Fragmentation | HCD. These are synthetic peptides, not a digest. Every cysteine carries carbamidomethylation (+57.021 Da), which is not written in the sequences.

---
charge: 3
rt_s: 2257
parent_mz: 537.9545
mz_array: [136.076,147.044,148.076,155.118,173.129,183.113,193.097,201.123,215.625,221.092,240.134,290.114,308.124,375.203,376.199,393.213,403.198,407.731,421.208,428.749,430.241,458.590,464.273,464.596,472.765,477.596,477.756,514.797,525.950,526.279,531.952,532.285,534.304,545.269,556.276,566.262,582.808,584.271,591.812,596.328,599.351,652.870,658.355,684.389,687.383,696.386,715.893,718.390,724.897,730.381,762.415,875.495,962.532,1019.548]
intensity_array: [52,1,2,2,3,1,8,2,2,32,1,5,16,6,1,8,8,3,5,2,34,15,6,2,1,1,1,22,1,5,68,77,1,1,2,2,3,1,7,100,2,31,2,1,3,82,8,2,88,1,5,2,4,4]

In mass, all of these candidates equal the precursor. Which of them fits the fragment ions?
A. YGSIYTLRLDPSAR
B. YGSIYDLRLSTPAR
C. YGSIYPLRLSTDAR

Candidate A: YGSIYTLRLDPSAR. Per candidate, the matched b and y ions number 18 for A, 9 for B and 9 for C.

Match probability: 0.99
Peak assignments:
| m/z | ion |
|---|---|
| 596.328 | y10^2+ |
| 724.897 | y13^2+ |
| 696.386 | y12^2+ |
| 532.285 | parent-NH3^3+ |
| 531.952 | parent-H2O^3+ |
| 136.076 | imm. Y |
| 430.241 | y4 |
| 221.092 | b2 |
| 652.870 | y11^2+ |
| 514.797 | y9^2+ |
| 308.124 | b3 |
| 193.097 | a2 |
| 403.198 | b4-H2O |
| 393.213 | a4 |
| 715.893 | y13-H2O^2+ |
| 591.812 | b10^2+ |
| 464.273 | y8^2+ |
| 290.114 | b3-H2O |
| 421.208 | b4 |
| 173.129 | int. SI-CO |
| 687.383 | y12-H2O^2+ |
| 582.808 | b10-H2O^2+ |
| 407.731 | y7^2+ |
| 658.355 | y6 |
| 201.123 | int. SI |
| 215.625 | y4^2+ |
| 464.596 | y12^3+ |
| 566.262 | b5-H2O |
| 556.276 | a5 |
| 477.756 | b8^2+ |
| 545.269 | y5 |
| 183.113 | int. SI-H2O |
| 584.271 | b5 |
| 534.304 | b9^2+ |